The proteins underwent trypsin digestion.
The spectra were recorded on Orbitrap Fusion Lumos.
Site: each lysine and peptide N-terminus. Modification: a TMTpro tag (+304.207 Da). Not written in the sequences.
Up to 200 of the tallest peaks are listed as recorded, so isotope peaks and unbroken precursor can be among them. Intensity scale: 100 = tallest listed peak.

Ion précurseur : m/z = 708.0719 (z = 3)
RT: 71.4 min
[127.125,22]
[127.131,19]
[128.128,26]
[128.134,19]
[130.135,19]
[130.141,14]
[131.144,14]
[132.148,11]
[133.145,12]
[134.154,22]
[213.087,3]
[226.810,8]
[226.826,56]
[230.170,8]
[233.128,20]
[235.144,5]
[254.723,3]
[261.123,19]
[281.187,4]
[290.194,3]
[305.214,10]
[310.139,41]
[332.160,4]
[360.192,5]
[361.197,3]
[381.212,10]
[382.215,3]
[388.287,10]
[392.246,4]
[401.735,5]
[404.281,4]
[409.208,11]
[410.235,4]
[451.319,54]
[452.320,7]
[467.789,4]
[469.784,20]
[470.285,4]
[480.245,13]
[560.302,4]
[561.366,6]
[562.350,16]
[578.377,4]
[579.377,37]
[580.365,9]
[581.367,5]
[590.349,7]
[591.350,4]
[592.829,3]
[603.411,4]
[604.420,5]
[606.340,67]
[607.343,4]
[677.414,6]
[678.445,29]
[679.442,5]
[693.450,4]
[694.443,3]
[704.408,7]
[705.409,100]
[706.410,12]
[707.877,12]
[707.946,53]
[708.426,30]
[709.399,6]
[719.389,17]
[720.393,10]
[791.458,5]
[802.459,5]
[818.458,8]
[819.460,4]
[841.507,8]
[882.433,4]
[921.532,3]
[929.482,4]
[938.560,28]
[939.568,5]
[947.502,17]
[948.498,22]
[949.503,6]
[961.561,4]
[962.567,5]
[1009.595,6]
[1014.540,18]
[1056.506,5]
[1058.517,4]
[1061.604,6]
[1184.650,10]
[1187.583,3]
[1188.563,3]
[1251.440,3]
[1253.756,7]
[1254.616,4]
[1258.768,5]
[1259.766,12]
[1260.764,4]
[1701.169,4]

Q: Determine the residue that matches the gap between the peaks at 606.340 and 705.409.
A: Subtraction gives 99.069, which matches the residue mass of valine (V) (99.068).

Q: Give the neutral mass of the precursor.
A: It is 2121.194 Da, since (m/z − 1.00728) × 3 gives that value.

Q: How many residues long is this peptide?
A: The peptide is 14 residues long.

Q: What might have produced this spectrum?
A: SVDVPPDVAPYVQK [99%]

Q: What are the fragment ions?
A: [(127.125, "tag reporter"), (127.131, "tag reporter"), (128.128, "tag reporter"), (128.134, "tag reporter"), (130.135, "tag reporter"), (130.141, "tag reporter"), (131.144, "tag reporter"), (132.148, "tag reporter"), (133.145, "tag reporter"), (134.154, "tag reporter"), (213.087, "internal PD"), (233.128, "internal PY-CO"), (261.123, "internal PY"), (290.194, "y2++"), (305.214, "cleaved tag"), (310.139, "internal PPD"), (332.160, "internal APY"), (360.192, "internal PYV"), (392.246, "b1"), (409.208, "internal DVPP"), (451.319, "y1"), (452.320, "y1 isotope"), (469.784, "y5++"), (470.285, "y5++ isotope"), (480.245, "internal PPDVA"), (561.366, "y2-H2O"), (562.350, "y2-NH3"), (579.377, "y2"), (606.340, "b3"), (607.343, "b3 isotope"), (677.414, "a4"), (678.445, "y3"), (705.409, "b4"), (706.410, "b4 isotope"), (802.459, "b5"), (841.507, "y4"), (921.532, "y5-NH3"), (938.560, "y5"), (939.568, "y5 isotope"), (1009.595, "y6"), (1014.540, "b7"), (1061.604, "prec++"), (1184.650, "b9")]

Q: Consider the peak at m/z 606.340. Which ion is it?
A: You are looking at b3 at m/z 606.340, which corresponds to the first 3 residues (SVD), charge 1+.

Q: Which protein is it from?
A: Phospholipase D family protein (Bd1516, Q6MMV7), residues 44 to 57.